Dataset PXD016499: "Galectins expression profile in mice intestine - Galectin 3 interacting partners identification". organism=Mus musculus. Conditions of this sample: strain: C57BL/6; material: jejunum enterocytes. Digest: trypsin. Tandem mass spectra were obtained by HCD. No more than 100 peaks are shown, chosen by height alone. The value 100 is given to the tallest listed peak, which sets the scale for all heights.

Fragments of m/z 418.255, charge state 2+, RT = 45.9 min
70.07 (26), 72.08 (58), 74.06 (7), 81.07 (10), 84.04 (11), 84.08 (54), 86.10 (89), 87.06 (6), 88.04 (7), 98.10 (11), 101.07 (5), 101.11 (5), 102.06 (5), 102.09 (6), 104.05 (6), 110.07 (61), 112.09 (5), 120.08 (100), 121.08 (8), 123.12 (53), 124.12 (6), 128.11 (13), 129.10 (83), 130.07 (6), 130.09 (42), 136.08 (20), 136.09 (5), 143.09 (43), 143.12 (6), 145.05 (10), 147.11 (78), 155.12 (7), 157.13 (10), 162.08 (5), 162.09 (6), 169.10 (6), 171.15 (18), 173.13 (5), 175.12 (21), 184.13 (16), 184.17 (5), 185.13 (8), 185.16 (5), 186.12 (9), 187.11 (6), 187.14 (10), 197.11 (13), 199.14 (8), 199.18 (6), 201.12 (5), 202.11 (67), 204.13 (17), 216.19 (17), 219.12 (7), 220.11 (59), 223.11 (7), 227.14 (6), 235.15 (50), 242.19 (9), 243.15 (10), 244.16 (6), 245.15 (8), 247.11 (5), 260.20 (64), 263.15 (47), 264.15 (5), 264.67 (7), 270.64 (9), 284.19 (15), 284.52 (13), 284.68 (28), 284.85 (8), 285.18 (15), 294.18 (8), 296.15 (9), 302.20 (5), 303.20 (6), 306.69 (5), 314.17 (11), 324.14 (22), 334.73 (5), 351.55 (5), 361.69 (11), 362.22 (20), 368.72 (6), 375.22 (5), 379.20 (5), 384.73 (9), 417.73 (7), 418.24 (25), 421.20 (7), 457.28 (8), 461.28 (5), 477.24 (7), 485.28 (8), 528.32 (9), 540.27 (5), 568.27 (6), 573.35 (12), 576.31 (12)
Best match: [Delta:H(2)C(2)]-VHVVDLK, probability 80% / something unlisted, probability 20%
Fragment annotation:
V immonium	72.08
K-NH3 immonium	84.08
L/I immonium	86.10
D immonium	88.04
a1	98.10
K immonium	101.11
H immonium	110.07
y1-H2O	129.10
y1-NH3	130.09
y1	147.11
a2	235.15
y2-H2O	242.19
y2	260.20
b2	263.15
b2 M+1	264.15
internal VVD	314.17
b3	362.22
y3	375.22
b4	461.28
y5	573.35
b5	576.31